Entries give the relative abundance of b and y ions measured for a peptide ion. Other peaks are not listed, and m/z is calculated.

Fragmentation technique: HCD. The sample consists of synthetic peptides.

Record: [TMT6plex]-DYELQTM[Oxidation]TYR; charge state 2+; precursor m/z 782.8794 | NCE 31
750.387;100 [b4], 345.197;33 [b1], 175.119;22 [y1], 637.303;22 [b3], 878.446;17 [b5]
928.456;11 [y7], 979.493;11 [b6], 1220.562;11 [y9], 508.260;6 [b2], 1227.576;6 [b8]

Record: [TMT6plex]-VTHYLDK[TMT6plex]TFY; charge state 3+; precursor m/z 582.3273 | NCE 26
567.345;100 [b3], 365.708;72 [b4^2], 902.482;67 [y5], 1015.566;48 [y6], 284.176;41 [b3^2]
658.392;40 [b7^2], 479.763;36 [b6^2], 422.250;31 [b5^2], 787.455;26 [y4], 708.916;19 [b8^2]
1178.630;11 [y7], 329.150;10 [y2], 430.286;10 [b2], 730.409;10 [b4], 589.818;9 [y7^2]
782.450;5 [b9^2], 182.081;4 [y1], 430.197;4 [y3], 958.520;4 [b6], 329.239;1 [b1]
508.287;1 [y6^2]

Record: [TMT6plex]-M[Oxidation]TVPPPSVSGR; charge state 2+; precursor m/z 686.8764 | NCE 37
796.431;100 [y8], 895.500;44 [y9], 996.547;24 [y10], 577.322;21 [b3], 478.253;14 [b2]
699.378;13 [y7], 175.119;12 [y1], 602.326;7 [y6], 377.206;6 [b1], 232.140;2 [y2]
319.172;2 [y3], 398.719;2 [y8^2], 418.241;2 [y4], 674.374;2 [b4], 350.193;1 [y7^2]
1198.634;1 [b10]

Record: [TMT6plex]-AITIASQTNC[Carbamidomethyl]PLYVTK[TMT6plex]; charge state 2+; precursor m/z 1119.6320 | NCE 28
477.323;100 [y2], 699.460;99 [b5], 628.423;88 [b4], 949.592;79 [y6], 414.291;72 [b2]
515.339;68 [b3], 576.392;56 [y3], 376.276;54 [y1], 739.455;43 [y4], 1289.672;43 [b10]
786.492;40 [b6], 301.207;38 [b1], 1324.713;38 [y9], 1539.804;34 [y11], 914.551;33 [b7]
1610.841;29 [y12], 1015.599;28 [b8], 1223.666;26 [y8], 1129.641;23 [b9], 1452.772;23 [y10]
1109.623;18 [y7], 1499.809;11 [b12], 1662.872;9 [b13]

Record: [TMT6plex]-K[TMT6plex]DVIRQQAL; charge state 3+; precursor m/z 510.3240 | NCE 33
351.731;100 [b2^2], 457.807;22 [b4^2], 401.265;16 [b3^2], 827.510;16 [y7], 535.858;13 [b5^2]
132.102;12 [y1], 203.139;10 [y2], 294.218;9 [b1^2], 599.887;7 [b6^2], 663.917;5 [b7^2]
699.435;4 [b8^2], 728.441;4 [y6], 942.537;4 [y8], 615.357;3 [y5]

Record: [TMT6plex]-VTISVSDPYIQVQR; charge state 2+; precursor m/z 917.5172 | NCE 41
903.505;100 [y7], 329.239;44 [b1], 430.286;34 [b2], 175.119;25 [y1], 931.530;25 [b7]
630.402;20 [b4], 543.370;15 [b3], 303.178;6 [y2], 402.246;5 [y3], 530.305;5 [y4]
729.471;5 [b5], 643.389;4 [y5], 816.503;4 [b6], 1191.646;3 [b9], 1291.664;2 [y11]
1505.796;2 [y13], 452.256;1 [y7^2], 806.452;1 [y6], 1028.583;1 [b8], 1105.564;1 [y9]

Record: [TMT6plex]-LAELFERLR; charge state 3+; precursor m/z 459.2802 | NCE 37
543.334;100 [b3], 414.291;40 [b2], 417.253;40 [y6^2], 175.119;37 [y1], 656.418;31 [b4]
343.254;20 [b1], 517.293;18 [y8^2], 222.656;17 [y3^2], 544.819;17 [b7^2], 288.203;12 [y2]
360.711;6 [y5^2], 720.415;6 [y5], 803.486;6 [b5], 444.304;5 [y3], 573.347;5 [y4]
1033.579;5 [y8], 481.775;4 [y7^2], 932.529;4 [b6], 833.499;3 [y6], 287.177;2 [y4^2]
962.542;2 [y7]

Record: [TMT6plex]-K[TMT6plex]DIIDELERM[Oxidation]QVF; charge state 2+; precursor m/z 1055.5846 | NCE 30
1043.650;100 [b5], 702.455;60 [b2], 973.045;43 [b12^2], 1067.519;42 [y8], 785.964;29 [b9^2]
587.428;24 [b1], 923.511;20 [b11^2], 1414.819;16 [b8], 1172.693;15 [b6], 928.623;14 [b4]
1408.714;13 [y11], 696.350;12 [y5], 815.539;10 [b3], 859.482;10 [b10^2], 938.476;9 [y7]
1182.546;4 [y9], 1285.777;4 [b7], 586.850;3 [b6^2], 643.392;3 [b7^2], 825.392;3 [y6]

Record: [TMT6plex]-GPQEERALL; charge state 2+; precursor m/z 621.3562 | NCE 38
463.748;100 [b6^2], 641.346;97 [b4], 601.367;76 [y5], 287.192;54 [b1], 512.303;50 [b3]
555.809;42 [b8^2], 472.324;40 [y4], 499.267;32 [b7^2], 770.388;27 [b5], 955.521;27 [y8]
245.186;20 [y2], 478.264;11 [y8^2], 132.102;10 [y1], 730.409;8 [y6], 384.244;5 [b2]
858.468;3 [y7], 316.223;2 [y3]

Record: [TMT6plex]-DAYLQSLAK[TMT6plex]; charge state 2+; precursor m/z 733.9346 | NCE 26
579.298;100 [b3], 647.429;92 [y4], 692.382;92 [b4], 775.488;85 [y5], 820.440;77 [b5]
345.197;69 [b1], 376.276;69 [y1], 447.313;69 [y2], 888.572;69 [y6], 416.234;62 [b2]
1051.635;54 [y7], 1091.593;54 [b8], 1122.672;54 [y8], 907.472;46 [b6], 1020.556;38 [b7]
560.397;31 [y3], 388.247;15 [y5^2]

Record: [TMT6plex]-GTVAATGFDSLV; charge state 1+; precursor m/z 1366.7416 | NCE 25
1049.547;100 [b9], 1249.663;79 [b11], 730.430;54 [b6], 629.382;52 [b5], 558.345;42 [b4]
1136.578;36 [b10], 487.308;34 [b3], 934.520;32 [b8], 787.451;24 [b7], 388.239;9 [b2]

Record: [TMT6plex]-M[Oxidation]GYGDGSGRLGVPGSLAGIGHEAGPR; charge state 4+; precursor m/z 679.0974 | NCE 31
723.353;100 [y7], 818.901;100 [b15^2], 939.472;100 [b18^2], 698.348;88 [b12^2], 875.443;62 [b16^2]
893.459;62 [y9], 649.017;50 [y21^3], 666.332;50 [y6], 964.496;50 [y10], 362.180;38 [y7^2]
529.273;38 [y5], 333.670;25 [y6^2], 400.230;25 [y4], 447.233;25 [y9^2], 482.752;25 [y10^2]
769.339;25 [b5], 775.385;25 [b14^2], 836.437;25 [y8], 910.962;25 [b17^2], 1024.525;25 [b20^2]
175.119;12 [y1], 418.722;12 [y8^2], 706.366;12 [y23^3], 772.053;12 [b22^3], 996.015;12 [b19^2]

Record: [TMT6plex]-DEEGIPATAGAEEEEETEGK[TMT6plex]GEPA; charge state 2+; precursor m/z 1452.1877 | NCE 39
660.304;100 [b4], 773.388;50 [b5], 603.282;28 [b3], 345.197;21 [b1], 474.240;17 [b2]
787.451;13 [y6], 730.430;6 [y5], 1017.541;6 [y8], 916.494;5 [y7], 941.478;5 [b7]
1042.525;4 [b8], 870.441;3 [b6], 187.108;2 [y2], 1146.584;2 [y9], 1275.627;2 [y10]
1359.138;2 [b22^2], 1113.562;1 [b9], 1170.584;1 [b10], 1241.621;1 [b11], 1294.616;1 [b21^2]
1404.669;1 [y11], 1533.712;1 [y12], 1790.813;1 [y15]